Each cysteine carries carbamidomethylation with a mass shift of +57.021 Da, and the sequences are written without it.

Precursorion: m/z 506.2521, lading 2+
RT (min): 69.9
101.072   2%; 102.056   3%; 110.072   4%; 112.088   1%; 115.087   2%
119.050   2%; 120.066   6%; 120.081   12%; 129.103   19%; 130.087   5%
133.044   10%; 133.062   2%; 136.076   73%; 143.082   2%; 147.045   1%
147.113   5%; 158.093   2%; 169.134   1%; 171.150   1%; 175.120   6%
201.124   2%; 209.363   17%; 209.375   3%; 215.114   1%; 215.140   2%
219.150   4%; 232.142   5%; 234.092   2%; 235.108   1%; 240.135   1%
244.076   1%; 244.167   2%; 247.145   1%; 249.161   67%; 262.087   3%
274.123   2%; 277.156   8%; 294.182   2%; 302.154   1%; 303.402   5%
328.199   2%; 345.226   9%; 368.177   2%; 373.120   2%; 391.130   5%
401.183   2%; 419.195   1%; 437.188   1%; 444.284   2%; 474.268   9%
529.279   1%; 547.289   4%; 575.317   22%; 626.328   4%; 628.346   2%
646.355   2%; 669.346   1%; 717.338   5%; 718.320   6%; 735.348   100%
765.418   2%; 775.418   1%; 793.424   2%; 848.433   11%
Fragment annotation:
  102.056 immonium E
  112.088 immonium R-NH3
  133.044 immonium C(cam)
  136.076 immonium Y
  158.093 y1-NH3
  175.120 y1
  215.114 y2-NH3
  232.142 y2
  234.092 int. CT-CO
  244.076 int. CT-H2O
  249.161 a2
  262.087 int. CT
  274.123 int. IC
  277.156 b2
  328.199 y3-NH3
  345.226 y3
  368.177 y6^2
  373.120 int. CTE-H2O
  391.130 int. CTE
  437.188 b3
  474.268 y4
  575.317 y5
  717.338 y6-H2O
  718.320 y6-NH3
  735.348 y6
  848.433 y7
Proposed peptide: YICTELGR (confidence 0.99)
Modified residues: only the fixed ones
Elemental formula: C43H70N12O14S
Monoisotopic mass: 1010.4855 Da
Error: +4.1 ppm
Matched intensity: 74%
Backbone bonds with an ion: 7 of 7
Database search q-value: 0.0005
Stretches of unproven order: none

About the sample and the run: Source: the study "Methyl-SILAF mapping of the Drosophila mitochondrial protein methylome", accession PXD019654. The sample originates from Drosophila melanogaster. For digestion, trypsin was used. Precursor fragmentation: HCD.